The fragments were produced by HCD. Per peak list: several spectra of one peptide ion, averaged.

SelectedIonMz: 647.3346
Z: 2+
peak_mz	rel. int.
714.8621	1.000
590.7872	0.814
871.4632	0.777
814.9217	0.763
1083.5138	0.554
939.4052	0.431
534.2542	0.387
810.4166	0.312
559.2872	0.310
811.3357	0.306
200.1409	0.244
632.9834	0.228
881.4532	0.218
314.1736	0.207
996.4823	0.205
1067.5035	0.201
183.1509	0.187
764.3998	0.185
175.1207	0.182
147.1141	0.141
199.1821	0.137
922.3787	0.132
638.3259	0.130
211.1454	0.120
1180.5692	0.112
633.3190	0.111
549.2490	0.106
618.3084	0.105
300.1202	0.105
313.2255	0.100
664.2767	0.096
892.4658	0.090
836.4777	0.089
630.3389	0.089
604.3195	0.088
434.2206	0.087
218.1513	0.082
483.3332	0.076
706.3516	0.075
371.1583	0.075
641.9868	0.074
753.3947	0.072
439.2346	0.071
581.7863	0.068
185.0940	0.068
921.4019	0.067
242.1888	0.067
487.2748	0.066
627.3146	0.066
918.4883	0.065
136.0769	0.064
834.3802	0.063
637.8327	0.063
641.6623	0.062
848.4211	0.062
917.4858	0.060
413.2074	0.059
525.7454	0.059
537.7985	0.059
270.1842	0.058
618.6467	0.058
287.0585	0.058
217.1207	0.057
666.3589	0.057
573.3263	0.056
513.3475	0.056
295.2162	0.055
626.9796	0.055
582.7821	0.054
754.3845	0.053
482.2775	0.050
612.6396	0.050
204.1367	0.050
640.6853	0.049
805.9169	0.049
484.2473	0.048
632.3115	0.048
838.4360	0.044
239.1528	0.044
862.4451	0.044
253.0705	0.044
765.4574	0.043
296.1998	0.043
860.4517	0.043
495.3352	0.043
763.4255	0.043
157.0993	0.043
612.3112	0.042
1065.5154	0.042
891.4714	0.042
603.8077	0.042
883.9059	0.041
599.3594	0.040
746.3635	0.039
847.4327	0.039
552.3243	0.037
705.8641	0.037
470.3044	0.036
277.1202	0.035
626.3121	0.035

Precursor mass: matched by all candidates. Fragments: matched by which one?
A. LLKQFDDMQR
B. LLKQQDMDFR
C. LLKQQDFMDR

A, i.e. LLKQFDDMQR.

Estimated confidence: very high
Peak labels:
y(1) 175.1207
a(2) 199.1821
y(3) 434.2206
b(4) 483.3332
y(8)-NH3²⁺ 525.7454
y(8)²⁺ 534.2542
y(4) 549.2490
y(9)-H2O²⁺ 581.7863
parent-H2O²⁺ 638.3259
y(5) 664.2767
y(6) 811.3357
b(7) 860.4517
y(7)-H2O 921.4019
y(7)-NH3 922.3787
y(7) 939.4052
y(8) 1067.5035
y(9) 1180.5692